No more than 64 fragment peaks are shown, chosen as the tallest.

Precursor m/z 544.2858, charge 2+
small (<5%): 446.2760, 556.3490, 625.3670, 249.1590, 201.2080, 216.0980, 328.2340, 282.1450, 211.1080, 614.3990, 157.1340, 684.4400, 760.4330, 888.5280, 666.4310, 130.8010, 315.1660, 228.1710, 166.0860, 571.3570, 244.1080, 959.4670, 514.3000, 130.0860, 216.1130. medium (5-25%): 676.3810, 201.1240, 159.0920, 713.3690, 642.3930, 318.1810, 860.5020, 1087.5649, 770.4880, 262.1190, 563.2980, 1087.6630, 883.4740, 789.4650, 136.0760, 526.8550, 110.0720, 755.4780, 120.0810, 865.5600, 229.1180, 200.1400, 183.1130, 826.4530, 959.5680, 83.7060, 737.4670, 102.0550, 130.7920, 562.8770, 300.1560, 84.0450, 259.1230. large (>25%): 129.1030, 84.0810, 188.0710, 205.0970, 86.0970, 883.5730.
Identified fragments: immonium Q-17 84.05, immonium K-17 84.08, immonium L/I 86.10, immonium W 159.09, b2-17 183.11, b2 200.14, y1 205.10, y2-18 244.11, y2 262.12, b7 713.37, b8 826.45, b9 883.47, y9 959.47, precursor 1087.56
Sequence: KARQGGDLGW (0.99)
Mods: none; Elemental formula: C47H74N16O14; Monoisotopic mass: 1086.5570 Da; Error: +0.0 ppm; Intensity explained: 34%; Bond coverage: 5 of 9; From protein: Peptidyl-prolyl cis-trans isomerase NIMA-interacting 4 (PIN4, Q9Y237); Protein positions: 75-84; Species: Homo sapiens; Precursor neutral mass: 1086.557 Da

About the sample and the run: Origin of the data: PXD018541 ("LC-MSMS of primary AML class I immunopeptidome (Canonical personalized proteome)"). The material is from Homo sapiens. Recorded for this sample: material: leukemic blasts; clinical group: acute myeloid leukemia; extract: MHC class I peptides. The peptides were measured without protease digestion. Measurements were performed with Q Exactive HF as the instrument.